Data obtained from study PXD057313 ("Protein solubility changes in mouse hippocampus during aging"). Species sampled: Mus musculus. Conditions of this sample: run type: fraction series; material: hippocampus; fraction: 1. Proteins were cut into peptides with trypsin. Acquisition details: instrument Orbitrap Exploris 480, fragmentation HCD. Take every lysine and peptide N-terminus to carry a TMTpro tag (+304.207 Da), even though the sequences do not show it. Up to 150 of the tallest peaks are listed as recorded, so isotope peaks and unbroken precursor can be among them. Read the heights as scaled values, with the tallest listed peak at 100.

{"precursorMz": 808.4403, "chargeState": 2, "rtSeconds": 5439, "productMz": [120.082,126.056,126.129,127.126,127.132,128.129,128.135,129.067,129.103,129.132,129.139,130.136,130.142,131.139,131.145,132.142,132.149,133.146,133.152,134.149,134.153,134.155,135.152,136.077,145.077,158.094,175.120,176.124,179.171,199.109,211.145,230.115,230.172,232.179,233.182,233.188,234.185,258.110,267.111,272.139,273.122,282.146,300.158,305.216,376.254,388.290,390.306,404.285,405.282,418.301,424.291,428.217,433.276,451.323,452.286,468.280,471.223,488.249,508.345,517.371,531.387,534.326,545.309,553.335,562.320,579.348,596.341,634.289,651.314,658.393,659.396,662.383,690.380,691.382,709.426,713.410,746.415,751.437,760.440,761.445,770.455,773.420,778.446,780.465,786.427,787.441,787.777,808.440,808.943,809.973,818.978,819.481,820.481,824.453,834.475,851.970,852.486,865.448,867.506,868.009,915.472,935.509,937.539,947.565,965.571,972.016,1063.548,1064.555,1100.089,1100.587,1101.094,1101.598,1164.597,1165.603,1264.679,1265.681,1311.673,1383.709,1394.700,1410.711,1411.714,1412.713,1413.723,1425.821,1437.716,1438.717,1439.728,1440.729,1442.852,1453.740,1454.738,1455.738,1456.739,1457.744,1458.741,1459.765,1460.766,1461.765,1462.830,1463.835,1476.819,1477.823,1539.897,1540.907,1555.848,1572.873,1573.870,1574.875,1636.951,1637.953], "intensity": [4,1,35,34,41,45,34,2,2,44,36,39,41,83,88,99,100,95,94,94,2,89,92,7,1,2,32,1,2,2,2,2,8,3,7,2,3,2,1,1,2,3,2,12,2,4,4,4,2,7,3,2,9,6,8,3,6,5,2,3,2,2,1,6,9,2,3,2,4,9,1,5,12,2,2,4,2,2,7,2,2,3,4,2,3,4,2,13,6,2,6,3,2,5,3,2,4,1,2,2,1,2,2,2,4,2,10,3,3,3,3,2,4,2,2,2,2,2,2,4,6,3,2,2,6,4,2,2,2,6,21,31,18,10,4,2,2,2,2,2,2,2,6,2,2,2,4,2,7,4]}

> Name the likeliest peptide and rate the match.
* FTPTTIYPTDR, very strong

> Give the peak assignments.
120.082 (Imm-F); 126.129 (reporter); 127.126 (reporter); 127.132 (reporter); 128.129 (reporter); 128.135 (reporter); 129.132 (reporter); 129.139 (reporter); 130.136 (reporter); 130.142 (reporter); 131.139 (reporter); 131.145 (reporter); 132.142 (reporter); 132.149 (reporter); 133.146 (reporter); 133.152 (reporter); 134.149 (reporter); 134.153 (reporter); 134.155 (reporter); 135.152 (reporter); 136.077 (Imm-Y); 158.094 (y1-NH3); 175.120 (y1); 176.124 (y1 isotope); 272.139 (y2-H2O); 273.122 (y2-NH3); 282.146 (int(TPT-H2O)); 300.158 (int(TPT)); 305.216 (tag ion); 424.291 (a1); 452.286 (b1); 471.223 (y4-NH3); 488.249 (y4); 553.335 (b2); 634.289 (y5-NH3); 651.314 (y5); 751.437 (b4); 808.440 (precursor 2+); 808.943 (precursor 2+ isotope); 834.475 (b5-H2O); 852.486 (b5); 865.448 (y7); 947.565 (b6-H2O); 965.571 (b6); 1063.548 (y9); 1064.555 (y9 isotope); 1164.597 (y10); 1165.603 (y10 isotope)

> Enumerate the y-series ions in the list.
y1, y4, y5, y7, y9 and y10.